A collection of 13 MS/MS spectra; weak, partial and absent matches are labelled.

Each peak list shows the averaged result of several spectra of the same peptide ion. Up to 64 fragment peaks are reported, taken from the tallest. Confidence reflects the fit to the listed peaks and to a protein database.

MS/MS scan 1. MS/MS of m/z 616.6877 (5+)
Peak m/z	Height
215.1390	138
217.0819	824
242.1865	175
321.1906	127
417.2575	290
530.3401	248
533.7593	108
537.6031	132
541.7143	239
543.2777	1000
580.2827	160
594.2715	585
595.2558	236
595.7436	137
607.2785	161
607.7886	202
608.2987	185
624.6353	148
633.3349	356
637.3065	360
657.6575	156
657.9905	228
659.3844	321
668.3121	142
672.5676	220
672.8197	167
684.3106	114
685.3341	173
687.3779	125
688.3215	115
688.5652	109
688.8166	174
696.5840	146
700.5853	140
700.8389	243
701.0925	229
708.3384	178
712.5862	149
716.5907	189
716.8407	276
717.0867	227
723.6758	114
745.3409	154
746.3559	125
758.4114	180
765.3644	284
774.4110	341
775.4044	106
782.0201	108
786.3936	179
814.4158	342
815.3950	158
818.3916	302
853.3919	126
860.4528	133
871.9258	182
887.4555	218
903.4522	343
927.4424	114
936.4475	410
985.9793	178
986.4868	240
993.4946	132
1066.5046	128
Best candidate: SELKNM(+15.99)QDM(+15.99)VEDYRNKYEDEINKR, 0.90
Explained intensity: 40% | Backbone bonds with an ion: 11 of 23 | Order taken from the database: S1-E2, L3-M9, Y13-K16, N22-R24
Marked peaks: 543.2777 (y12 3+), 217.0819 (b2), 936.4475 (y14 2+), 903.4522 (y7), 814.4158 (y12 2+), 774.4110 (y6), 659.3844 (y5), 417.2575 (y3), 530.3401 (y4), 986.4868 (y15 2+ M+1), 657.9905 (y15 3+ M+1), 871.9258 (y13 2+), 985.9793 (y15 2+), 657.6575 (y15 3+), 624.6353 (y14 3+), 321.1906 (y5-H2O 2+), 927.4424 (y14-H2O 2+), 533.7593 (y8 2+), 775.4044 (y6 M+1)

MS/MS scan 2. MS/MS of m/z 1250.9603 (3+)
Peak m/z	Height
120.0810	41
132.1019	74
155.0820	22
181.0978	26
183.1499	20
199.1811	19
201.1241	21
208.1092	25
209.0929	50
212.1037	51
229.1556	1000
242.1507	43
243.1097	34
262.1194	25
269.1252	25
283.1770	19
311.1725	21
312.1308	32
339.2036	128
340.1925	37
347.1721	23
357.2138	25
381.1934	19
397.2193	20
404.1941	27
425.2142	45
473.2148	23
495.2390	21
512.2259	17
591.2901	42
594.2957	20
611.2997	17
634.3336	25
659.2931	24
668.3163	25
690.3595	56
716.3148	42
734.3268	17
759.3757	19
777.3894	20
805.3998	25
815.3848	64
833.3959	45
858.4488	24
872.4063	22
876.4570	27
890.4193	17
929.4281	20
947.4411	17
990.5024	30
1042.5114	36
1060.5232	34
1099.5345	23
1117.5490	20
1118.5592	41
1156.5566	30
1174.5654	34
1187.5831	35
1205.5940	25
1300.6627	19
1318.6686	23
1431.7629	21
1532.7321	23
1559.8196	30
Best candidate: FGGFGGPGGVGGLGGPGGFGPGGYPGGIHEVSVNQSLLQPL, 0.90
Explained intensity: 71% | Backbone bonds with an ion: 12 of 40 | Order taken from the database: F1-G3, F4-G9, P16-F19, G20-L38
Marked peaks: 229.1556 (y2), 339.2036 (y3-H2O), 132.1019 (y1), 815.3848 (b10-H2O), 212.1037 (internal GGP), 425.2142 (internal PGGVGG), 833.3959 (b10), 242.1507 (internal LQ), 591.2901 (internal PGGIHE), 716.3148 (b9-H2O), 120.0810 (imm. F), 1042.5114 (b13-H2O), 243.1097 (internal NQ), 1174.5654 (b15), 1060.5232 (b13), 1156.5566 (b15-H2O), 269.1252 (internal GGPG), 805.3998 (a10), 357.2138 (y3), 262.1194 (b3), 659.2931 (b8-H2O), 1099.5345 (b14-H2O), 1532.7321 (b19), 155.0820 (internal GP), 872.4063 (b11-H2O), 201.1241 (internal SL), 311.1725 (internal PGGV), 929.4281 (b12-H2O), 1117.5490 (b14), 947.4411 (b12), 734.3268 (b9), 890.4193 (b11)

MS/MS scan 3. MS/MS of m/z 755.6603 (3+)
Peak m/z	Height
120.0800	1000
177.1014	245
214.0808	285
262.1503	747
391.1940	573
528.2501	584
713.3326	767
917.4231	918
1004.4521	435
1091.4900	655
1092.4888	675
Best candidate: SSGFGQHGSGSGQSSGFGQHESR, 0.90
Explained intensity: 96% | Backbone bonds with an ion: 7 of 22 | Order taken from the database: S1-Q13, G16-F17, G18-Q19, S22-R23
Marked peaks: 120.0800 (imm. F), 917.4231 (y8), 713.3326 (y6), 262.1503 (y2), 1092.4888 (y10 M+1), 1091.4900 (y10), 528.2501 (y4), 391.1940 (y3), 1004.4521 (y9), 214.0808 (b3-H2O)

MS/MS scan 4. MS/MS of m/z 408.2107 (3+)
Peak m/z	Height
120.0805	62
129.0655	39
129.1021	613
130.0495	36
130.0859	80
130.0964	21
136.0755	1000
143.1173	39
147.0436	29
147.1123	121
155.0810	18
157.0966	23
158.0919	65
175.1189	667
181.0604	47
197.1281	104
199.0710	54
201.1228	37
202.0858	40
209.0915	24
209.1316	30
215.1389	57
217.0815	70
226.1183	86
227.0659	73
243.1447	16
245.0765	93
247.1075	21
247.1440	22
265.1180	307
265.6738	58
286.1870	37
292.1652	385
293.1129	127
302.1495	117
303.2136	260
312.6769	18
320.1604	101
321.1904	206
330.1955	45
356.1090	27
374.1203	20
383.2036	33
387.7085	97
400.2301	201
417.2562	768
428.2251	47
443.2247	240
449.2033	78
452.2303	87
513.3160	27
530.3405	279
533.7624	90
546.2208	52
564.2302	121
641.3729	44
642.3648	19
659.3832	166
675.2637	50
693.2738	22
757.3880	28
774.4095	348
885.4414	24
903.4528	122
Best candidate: RYEDEINKR, 0.99
Explained intensity: 68% | Backbone bonds with an ion: 8 of 8 | Order taken from the database: none
Marked peaks: 136.0755 (imm. Y), 417.2562 (y3), 175.1189 (y1), 774.4095 (y6), 265.1180 (internal YE-CO), 530.3405 (y4), 303.2136 (y2), 443.2247 (y7-H2O 2+), 321.1904 (y5-H2O 2+), 400.2301 (y3-NH3), 659.3832 (y5), 293.1129 (internal YE), 903.4528 (y7), 387.7085 (y6 2+), 245.0765 (internal ED), 533.7624 (y8 2+), 452.2303 (y7 2+), 227.0659 (internal ED-H2O), 217.0815 (internal ED-CO), 158.0919 (y1-NH3), 265.6738 (y4 2+), 330.1955 (y5 2+), 641.3729 (y5-H2O), 286.1870 (y2-NH3), 209.1316 (y3 2+), 757.3880 (y6-NH3), 356.1090 (internal EDE-H2O), 513.3160 (y4-NH3), 885.4414 (y7-H2O), 374.1203 (internal EDE), 243.1447 (internal NK)

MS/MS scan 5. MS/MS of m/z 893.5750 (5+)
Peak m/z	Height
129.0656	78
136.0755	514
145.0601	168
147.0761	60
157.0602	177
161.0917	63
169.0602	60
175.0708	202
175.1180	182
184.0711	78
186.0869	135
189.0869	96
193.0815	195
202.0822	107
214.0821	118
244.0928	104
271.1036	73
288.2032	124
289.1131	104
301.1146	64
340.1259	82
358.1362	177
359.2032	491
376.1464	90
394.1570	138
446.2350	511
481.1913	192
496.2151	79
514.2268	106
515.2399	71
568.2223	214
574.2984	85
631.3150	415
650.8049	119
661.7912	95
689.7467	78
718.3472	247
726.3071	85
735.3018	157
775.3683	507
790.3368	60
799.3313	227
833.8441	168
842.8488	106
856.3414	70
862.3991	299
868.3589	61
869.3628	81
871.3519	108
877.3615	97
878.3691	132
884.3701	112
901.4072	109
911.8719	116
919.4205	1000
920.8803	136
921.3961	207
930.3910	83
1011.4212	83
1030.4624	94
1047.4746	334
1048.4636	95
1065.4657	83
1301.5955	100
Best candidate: SGQSSTFDQEGSSTGQSSSHGQHGSGSSQSSSYGQQGSGSGQSPSR, 0.60
Marked peaks: 919.4205 (y10), 136.0755 (imm. Y), 446.2350 (y4), 775.3683 (y8), 359.2032 (y3), 631.3150 (y6), 1047.4746 (y11), 862.3991 (y9), 718.3472 (y7), 175.0708 (internal SS), 175.1180 (y1), 157.0602 (internal SS-H2O), 145.0601 (b2), 186.0869 (internal GQ), 884.3701 (y18-NH3 2+), 901.4072 (y10-H2O), 202.0822 (internal GSG), 244.0928 (internal DQ), 289.1131 (internal GSGS), 189.0869 (internal ST), 1048.4636 (y11 M+1), 1030.4624 (y11-NH3), 574.2984 (y5), 184.0711 (internal GSG-H2O), 515.2399 (y11-H2O 2+), 161.0917 (internal ST-CO), 147.0761 (internal SS-CO)

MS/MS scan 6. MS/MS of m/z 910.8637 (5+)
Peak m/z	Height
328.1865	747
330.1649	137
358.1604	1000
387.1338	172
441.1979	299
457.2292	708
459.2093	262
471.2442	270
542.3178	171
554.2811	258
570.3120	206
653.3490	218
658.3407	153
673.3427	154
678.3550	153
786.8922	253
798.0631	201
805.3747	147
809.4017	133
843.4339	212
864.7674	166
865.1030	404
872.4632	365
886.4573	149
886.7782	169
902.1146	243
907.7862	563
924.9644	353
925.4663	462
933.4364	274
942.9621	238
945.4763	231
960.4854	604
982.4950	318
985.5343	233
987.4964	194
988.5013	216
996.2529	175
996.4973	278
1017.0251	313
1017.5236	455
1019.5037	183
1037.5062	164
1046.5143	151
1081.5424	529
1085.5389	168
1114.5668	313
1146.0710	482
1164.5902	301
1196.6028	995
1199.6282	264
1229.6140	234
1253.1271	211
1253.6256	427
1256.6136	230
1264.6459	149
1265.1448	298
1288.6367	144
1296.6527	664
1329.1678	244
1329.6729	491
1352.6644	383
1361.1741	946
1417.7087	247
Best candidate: VLDELTLTKADLEM(+15.99)QIESLTEELAYLKKNHEEEM(+15.99)KDLR, 0.90
Explained intensity: 71% | Backbone bonds with an ion: 16 of 37 | Order taken from the database: V1-D3, T6-Q15, K27-E33, M34-R38
Marked peaks: 358.1604 (internal LDE), 1196.6028 (y19 2+), 1361.1741 (y22 2+), 328.1865 (b3), 457.2292 (b4), 1296.6527 (y21 2+), 960.4854 (y15 2+), 907.7862 (y22 3+), 1081.5424 (y17 2+), 1329.6729 (y22-CH4SO 2+ M+1), 1146.0710 (y18 2+), 925.4663 (y14 2+ M+1), 1017.5236 (y16 2+ M+1), 1253.6256 (y20 2+ M+1), 865.1030 (y21 3+ M+1), 1352.6644 (y22-NH3 2+), 924.9644 (y14 2+), 1017.0251 (y16 2+), 1164.5902 (y19-CH4SO 2+), 1265.1448 (y21-CH4SO 2+ M+1), 471.2442 (internal LDEL), 459.2093 (internal DELT), 786.8922 (y12 2+), 1417.7087 (y23 2+), 1329.1678 (y22-CH4SO 2+), 945.4763 (y23 3+), 653.3490 (b6-H2O), 843.4339 (y13 2+), 1253.1271 (y20 2+), 570.3120 (b5), 798.0631 (y19 3+), 542.3178 (a5), 864.7674 (y21 3+), 678.3550 (y5), 1264.6459 (y21-CH4SO 2+), 330.1649 (internal IES)

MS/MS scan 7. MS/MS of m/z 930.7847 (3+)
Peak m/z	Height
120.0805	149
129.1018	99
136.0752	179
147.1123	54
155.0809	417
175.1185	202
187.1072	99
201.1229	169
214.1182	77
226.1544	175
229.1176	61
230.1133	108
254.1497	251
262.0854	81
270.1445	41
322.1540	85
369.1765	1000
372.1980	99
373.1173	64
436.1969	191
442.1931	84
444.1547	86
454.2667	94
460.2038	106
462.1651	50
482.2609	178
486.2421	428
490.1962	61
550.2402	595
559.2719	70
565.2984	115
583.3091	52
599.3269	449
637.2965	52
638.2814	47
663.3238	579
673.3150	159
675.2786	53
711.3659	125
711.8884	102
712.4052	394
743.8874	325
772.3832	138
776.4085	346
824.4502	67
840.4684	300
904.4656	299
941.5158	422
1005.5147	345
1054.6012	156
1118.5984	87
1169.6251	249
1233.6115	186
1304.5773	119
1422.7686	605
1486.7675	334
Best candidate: VSTGDVNVEM(+15.99)NAAPGVDLTQLLNNM(+15.99)R, 0.99
Explained intensity: 79% | Backbone bonds with an ion: 15 of 25 | Order taken from the database: V1-S2, T3-D5, E9-A13, P14-D17
Marked peaks: 369.1765 (internal PGVD), 1422.7686 (y13-CH4SO), 550.2402 (y4), 663.3238 (y5), 599.3269 (y5-CH4SO), 486.2421 (y4-CH4SO), 941.5158 (y8-CH4SO), 712.4052 (y6-CH4SO), 776.4085 (y6), 1005.5147 (y8), 1486.7675 (y13), 743.8874 (y13 2+), 840.4684 (y7-CH4SO), 904.4656 (y7), 254.1497 (internal PGV), 1169.6251 (y10-CH4SO), 175.1185 (y1), 436.1969 (y3), 482.2609 (internal PGVDL), 673.3150 (b7), 1054.6012 (y9-CH4SO), 772.3832 (b8), 1304.5773 (b13), 460.2038 (b5), 711.8884 (y13-CH4SO 2+), 372.1980 (y3-CH4SO), 187.1072 (b2), 1118.5984 (y9), 322.1540 (y2), 442.1931 (b5-H2O), 559.2719 (b6), 490.1962 (internal NVEM(+15.99)), 583.3091 (internal PGVDLT), 462.1651 (internal EM(+15.99)NA), 270.1445 (b3-H2O)

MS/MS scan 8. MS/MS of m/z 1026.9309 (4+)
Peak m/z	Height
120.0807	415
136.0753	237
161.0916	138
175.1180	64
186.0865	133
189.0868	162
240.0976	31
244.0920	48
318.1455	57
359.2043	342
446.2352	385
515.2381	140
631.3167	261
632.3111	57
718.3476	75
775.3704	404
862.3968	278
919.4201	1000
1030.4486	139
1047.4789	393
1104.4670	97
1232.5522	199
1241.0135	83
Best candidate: STFDQEGSSTGQSSSHGQHGSGSSQSSSYGQQGSGSGQSPSR, 0.90
Explained intensity: 96% | Backbone bonds with an ion: 11 of 41 | Order taken from the database: S1-T2, F3-Y29, G30-Q31, G37-Q38, P40-S41
Marked peaks: 919.4201 (y10), 120.0807 (imm. F), 775.3704 (y8), 1047.4789 (y11), 446.2352 (y4), 359.2043 (y3), 862.3968 (y9), 631.3167 (y6), 136.0753 (imm. Y), 1232.5522 (y13), 189.0868 (b2), 515.2381 (y11-H2O 2+), 1030.4486 (y11-NH3), 161.0916 (a2), 186.0865 (internal GQ), 718.3476 (y7), 175.1180 (y1), 632.3111 (y6 M+1), 318.1455 (b3-H2O), 244.0920 (internal DQ)

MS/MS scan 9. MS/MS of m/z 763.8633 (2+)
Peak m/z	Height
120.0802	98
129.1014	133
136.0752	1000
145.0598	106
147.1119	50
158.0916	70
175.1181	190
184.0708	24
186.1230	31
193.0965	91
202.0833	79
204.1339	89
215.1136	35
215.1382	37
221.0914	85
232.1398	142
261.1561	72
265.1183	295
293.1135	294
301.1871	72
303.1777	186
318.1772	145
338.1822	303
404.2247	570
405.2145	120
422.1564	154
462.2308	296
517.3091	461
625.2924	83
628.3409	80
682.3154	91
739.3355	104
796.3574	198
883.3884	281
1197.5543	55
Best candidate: GGSKGGSISGGGYGSGGGK, 0.99
Explained intensity: 51% | Backbone bonds with an ion: 13 of 18 | Order taken from the database: G1-S3, G5-I8
Marked peaks: 136.0752 (imm. Y), 462.2308 (y6), 883.3884 (y11), 796.3574 (y10), 318.1772 (y4), 129.1014 (y1-H2O), 405.2145 (y5), 145.0598 (internal GS), 739.3355 (y9), 682.3154 (y8), 193.0965 (internal GY-CO), 204.1339 (y2), 221.0914 (internal GY), 625.2924 (y7), 202.0833 (b3), 261.1561 (y3), 1197.5543 (y15), 147.1119 (y1), 186.1230 (y2-H2O), 184.0708 (b3-H2O)

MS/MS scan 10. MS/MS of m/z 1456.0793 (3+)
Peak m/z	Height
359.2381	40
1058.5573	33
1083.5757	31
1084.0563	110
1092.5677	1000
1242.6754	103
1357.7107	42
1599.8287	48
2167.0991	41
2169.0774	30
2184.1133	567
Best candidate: LQQSISDAEQRGENALKDAKNKLNDLEDALQQAKEDLAR, 0.60
Marked peaks: 1092.5677 (y19 2+), 2184.1133 (y19), 1084.0563 (y19-NH3 2+), 1242.6754 (y11), 1599.8287 (y14), 1357.7107 (y12), 2167.0991 (y19-NH3), 359.2381 (y3), 1058.5573 (y9)

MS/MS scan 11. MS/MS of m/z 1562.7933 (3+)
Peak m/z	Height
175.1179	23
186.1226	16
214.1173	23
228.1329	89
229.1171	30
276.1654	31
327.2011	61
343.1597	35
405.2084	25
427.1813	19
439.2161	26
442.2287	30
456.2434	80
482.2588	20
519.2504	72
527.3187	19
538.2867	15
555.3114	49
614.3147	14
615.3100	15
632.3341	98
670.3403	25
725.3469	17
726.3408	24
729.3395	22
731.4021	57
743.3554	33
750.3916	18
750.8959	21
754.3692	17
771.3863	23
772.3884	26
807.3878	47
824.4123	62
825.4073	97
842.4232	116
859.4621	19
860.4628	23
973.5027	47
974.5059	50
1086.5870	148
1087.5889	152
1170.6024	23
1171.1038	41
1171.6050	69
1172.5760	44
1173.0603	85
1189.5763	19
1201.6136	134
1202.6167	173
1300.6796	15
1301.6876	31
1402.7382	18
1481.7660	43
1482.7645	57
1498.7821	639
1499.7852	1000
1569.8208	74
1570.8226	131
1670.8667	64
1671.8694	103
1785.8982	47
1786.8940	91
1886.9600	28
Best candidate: SLKQNHEQEVNTLRC(+57.02)QLGDRLNVEVDAAPAVDLNQVLNETR, 0.90
Explained intensity: 22% | Backbone bonds with an ion: 11 of 40 | Order taken from the database: S1-A30
Marked peaks: 1202.6167 (y10 M+1), 1087.5889 (y9 M+1), 1086.5870 (y9), 1201.6136 (y10), 632.3341 (y5), 519.2504 (y4), 731.4021 (y6), 974.5059 (y8 M+1), 973.5027 (y8), 276.1654 (y2), 405.2084 (y3), 175.1179 (y1), 859.4621 (y7), 615.3100 (y5-NH3), 1300.6796 (y11)

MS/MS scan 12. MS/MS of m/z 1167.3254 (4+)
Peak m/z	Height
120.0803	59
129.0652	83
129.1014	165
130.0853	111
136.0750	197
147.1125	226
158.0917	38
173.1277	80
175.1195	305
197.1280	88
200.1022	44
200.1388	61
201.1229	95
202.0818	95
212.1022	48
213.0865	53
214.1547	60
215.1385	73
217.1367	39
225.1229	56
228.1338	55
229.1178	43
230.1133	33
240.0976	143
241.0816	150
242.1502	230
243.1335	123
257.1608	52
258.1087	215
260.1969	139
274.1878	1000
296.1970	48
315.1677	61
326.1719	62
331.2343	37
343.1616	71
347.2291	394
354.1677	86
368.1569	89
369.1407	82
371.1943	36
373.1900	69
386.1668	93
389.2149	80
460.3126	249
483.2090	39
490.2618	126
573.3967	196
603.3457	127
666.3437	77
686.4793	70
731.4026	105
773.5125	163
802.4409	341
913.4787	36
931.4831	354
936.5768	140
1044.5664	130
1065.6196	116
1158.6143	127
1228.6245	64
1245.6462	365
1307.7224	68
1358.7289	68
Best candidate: C(+57.02)GQLQM(+15.99)IQEQISNLEAQITDVRQEIEC(+57.02)QNQEYSLLLSIK, 0.90
Explained intensity: 30% | Backbone bonds with an ion: 10 of 38 | Order taken from the database: C1-Q28, N29-Q30
Marked peaks: 347.2291 (y3), 460.3126 (y4), 147.1125 (y1), 136.0750 (imm. Y), 573.3967 (y5), 129.1014 (y1-H2O), 773.5125 (y7), 936.5768 (y8), 260.1969 (y2), 1065.6196 (y9), 130.0853 (y1-NH3), 386.1668 (internal QEQ), 368.1569 (internal QEQ-H2O), 686.4793 (y6), 1307.7224 (y11), 315.1677 (internal ISN), 371.1943 (internal IQE)

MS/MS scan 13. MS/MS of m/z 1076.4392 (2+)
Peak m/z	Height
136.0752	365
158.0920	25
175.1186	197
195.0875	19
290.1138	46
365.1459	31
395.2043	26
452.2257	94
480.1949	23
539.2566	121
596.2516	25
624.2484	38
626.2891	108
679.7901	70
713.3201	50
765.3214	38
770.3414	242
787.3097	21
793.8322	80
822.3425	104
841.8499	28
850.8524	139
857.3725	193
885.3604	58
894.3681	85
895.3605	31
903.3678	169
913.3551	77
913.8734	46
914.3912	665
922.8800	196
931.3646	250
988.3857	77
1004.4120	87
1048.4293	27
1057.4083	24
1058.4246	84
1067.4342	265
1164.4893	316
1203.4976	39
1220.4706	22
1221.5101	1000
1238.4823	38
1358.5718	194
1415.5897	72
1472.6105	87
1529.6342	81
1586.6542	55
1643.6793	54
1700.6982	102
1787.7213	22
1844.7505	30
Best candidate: GSYGSGGGGGGHGSYGSGSSSGGYR, 0.99
Explained intensity: 92% | Backbone bonds with an ion: 20 of 24 | Order taken from the database: G1-S2, S5-G6, S14-Y15, G23-Y24
Marked peaks: 1221.5101 (y13), 914.3912 (y10), 136.0752 (imm. Y), 1164.4893 (y12), 1067.4342 (precursor-H2O 2+), 931.3646 (b12), 770.3414 (y8), 175.1186 (y1), 922.8800 (y22 2+), 1358.5718 (y14), 857.3725 (y9), 903.3678 (a12), 539.2566 (y5), 626.2891 (y6), 822.3425 (y19 2+), 452.2257 (y4), 1004.4120 (y23 2+), 1472.6105 (y16), 894.3681 (y21 2+), 1529.6342 (y17), 793.8322 (y18 2+), 988.3857 (b13), 913.3551 (b12-H2O), 1415.5897 (y15), 679.7901 (y14 2+), 885.3604 (y21-H2O 2+), 1586.6542 (y18), 1643.6793 (y19), 713.3201 (y7), 913.8734 (y22-H2O 2+), 290.1138 (b3-H2O), 1203.4976 (y13-H2O), 1238.4823 (b15), 765.3214 (y17 2+), 365.1459 (b4), 1844.7505 (y22), 395.2043 (y3), 158.0920 (y1-NH3), 1057.4083 (b14-H2O), 1787.7213 (y21), 1220.4706 (b15-H2O), 195.0875 (internal GH)

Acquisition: Species of origin: Homo sapiens. The method of fragmentation was HCD.